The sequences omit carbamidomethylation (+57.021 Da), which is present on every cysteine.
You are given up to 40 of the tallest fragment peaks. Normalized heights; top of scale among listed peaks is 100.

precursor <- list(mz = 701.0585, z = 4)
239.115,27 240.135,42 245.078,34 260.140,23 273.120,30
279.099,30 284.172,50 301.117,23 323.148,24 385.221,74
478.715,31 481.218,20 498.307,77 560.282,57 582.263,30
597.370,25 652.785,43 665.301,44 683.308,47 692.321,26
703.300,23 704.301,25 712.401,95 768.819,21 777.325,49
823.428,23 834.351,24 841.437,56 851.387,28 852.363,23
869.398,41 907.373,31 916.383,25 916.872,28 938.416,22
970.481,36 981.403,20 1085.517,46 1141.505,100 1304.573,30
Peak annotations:
y2 +HK 284.17
y3 +T 385.22
y4 +I 498.31
y5 +V 597.37
y6 +D 712.40
y7 +E 841.44
y8 +E 970.48
y9 +D 1085.52
b7 852.36
b13^2+ 777.33
b15^2+ +YD 916.38
y7-H2O 823.43
b2-H2O 240.14
b6-H2O 703.30
b6-NH3 704.30
b7-H2O 834.35
b13-NH3^2+ 768.82
b15-H2O^2+ 907.37
internal-TH 239.12
internal-DE 245.08
internal-YD 279.10
internal-NDA 301.12
Best candidate: EKNDAYMKEEGEEYDEEDVITHK
How sure: strong
Other candidates: n/a
PTMs: none
Molecular formula: C118H177N29O48S
Matched intensity: 57%

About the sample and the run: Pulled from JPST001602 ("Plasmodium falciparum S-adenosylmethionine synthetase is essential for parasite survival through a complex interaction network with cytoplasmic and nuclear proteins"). Experimental condition: organism: Plasmodium falciparum; strain: NF54; extract: streptavidin pull-down of biotinylated proteins; method: nanoLC-MS/MS Orbitrap Exploris 480 DDA positive mode. Peptides were generated by digestion with trypsin. Fragmentation: HCD.